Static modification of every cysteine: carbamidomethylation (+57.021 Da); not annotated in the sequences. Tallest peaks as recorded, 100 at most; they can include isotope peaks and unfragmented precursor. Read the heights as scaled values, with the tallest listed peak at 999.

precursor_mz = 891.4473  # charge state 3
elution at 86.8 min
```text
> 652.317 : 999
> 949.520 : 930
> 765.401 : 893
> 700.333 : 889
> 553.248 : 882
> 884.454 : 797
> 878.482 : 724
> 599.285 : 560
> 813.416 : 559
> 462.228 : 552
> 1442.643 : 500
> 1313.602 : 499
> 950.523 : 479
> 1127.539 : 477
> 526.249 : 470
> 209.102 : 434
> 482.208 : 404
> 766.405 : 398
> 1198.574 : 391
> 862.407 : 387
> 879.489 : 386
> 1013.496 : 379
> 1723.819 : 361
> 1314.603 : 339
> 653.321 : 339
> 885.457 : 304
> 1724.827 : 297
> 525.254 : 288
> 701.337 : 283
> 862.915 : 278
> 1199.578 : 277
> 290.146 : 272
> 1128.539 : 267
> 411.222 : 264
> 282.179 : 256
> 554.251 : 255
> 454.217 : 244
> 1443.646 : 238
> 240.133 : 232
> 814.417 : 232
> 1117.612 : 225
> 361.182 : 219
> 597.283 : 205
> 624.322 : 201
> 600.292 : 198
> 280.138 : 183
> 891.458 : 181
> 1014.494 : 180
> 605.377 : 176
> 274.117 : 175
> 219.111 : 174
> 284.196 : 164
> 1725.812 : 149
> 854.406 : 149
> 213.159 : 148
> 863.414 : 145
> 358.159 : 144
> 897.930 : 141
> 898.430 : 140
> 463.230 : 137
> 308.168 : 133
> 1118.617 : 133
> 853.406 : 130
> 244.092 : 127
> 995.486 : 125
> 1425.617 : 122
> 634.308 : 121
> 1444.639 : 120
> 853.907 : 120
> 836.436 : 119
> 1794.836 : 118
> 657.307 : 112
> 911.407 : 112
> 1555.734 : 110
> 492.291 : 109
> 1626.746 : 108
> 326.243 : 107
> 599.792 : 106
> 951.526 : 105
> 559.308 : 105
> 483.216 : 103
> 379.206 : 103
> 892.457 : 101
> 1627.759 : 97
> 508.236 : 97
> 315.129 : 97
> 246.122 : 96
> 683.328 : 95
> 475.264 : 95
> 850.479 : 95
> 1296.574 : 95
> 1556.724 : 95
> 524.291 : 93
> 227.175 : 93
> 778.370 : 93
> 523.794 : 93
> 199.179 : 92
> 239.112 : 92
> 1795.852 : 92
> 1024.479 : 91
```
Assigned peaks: internal-LI-CO 199.179, internal-AH 209.102, internal-VL 213.159, internal-LI 227.175, internal-TH 239.112, internal-APA 240.133, internal-NE 244.092, a2 246.122, b2 274.117, internal-AHA 280.138, internal-IAP 282.179, internal-AVL 284.196, y2 290.146, internal-HAV 308.168, internal-ANE 315.129, internal-VLI 326.243, internal-LED 358.159, y3 361.182, internal-AHAV 379.206, internal-PALE 411.222, a4 454.217, y4 462.228, y4 isotope 463.230, b9^2+ 475.264, b4 482.208, b4 isotope 483.216, b10^2+ 523.794, b10^2+ isotope 524.291, a5 525.254, internal-PALED 526.249, b5 553.248, b5 isotope 554.251, b11^2+ 559.308, internal-PALEDA 597.283, y5 599.285, y5 isotope 600.292, a6 624.322, b6-H2O 634.308, b6 652.317, b6 isotope 653.321, y12^2+ 657.307, y6 700.333, y6 isotope 701.337, b7 765.401, b7 isotope 766.405, y14^2+ 778.370, y7 813.416, y7 isotope 814.417, y16-H2O^2+ 853.406, y16-H2O^2+ isotope 853.907, y16-H2O^2+ 2nd isotope 854.406, y16^2+ 862.407, y16^2+ isotope 862.915, y16^2+ 2nd isotope 863.414, b8 878.482, b8 isotope 879.489, y8 884.454, y8 isotope 885.457, y17^2+ 897.930, y17^2+ isotope 898.430, b9 949.520, b9 isotope 950.523, b9 2nd isotope 951.526, y9-H2O 995.486, y9 1013.496, y9 isotope 1014.494, b11 1117.612, b11 isotope 1118.617, y10 1127.539, y10 isotope 1128.539, y11 1198.574, y11 isotope 1199.578, y12-NH3 1296.574, y12 1313.602, y12 isotope 1314.603, y13-NH3 1425.617, y13 1442.643, y13 isotope 1443.646, y13 2nd isotope 1444.639, y14 1555.734, y14 isotope 1556.724, y16 1723.819, y16 isotope 1724.827, y17 1794.836, y17 isotope 1795.852
Putative peptide: SWAHAVLIAPALEDANEALTHTADR, probability 99%
PTMs: none
Molecular formula: C117H182N34O38
Theoretical neutral mass: 2671.3354 Da
Precursor error: -5.7 ppm
Matched intensity: 93%
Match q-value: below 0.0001
Organism: Nitrospira moscoviensis
Stretches of unproven order: S1-W2, A3-H4, D24-R25

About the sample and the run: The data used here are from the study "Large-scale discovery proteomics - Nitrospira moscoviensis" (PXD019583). The sample was taken from Nitrospira moscoviensis. For digestion, trypsin was used. Mass spectrometer used: Q Exactive.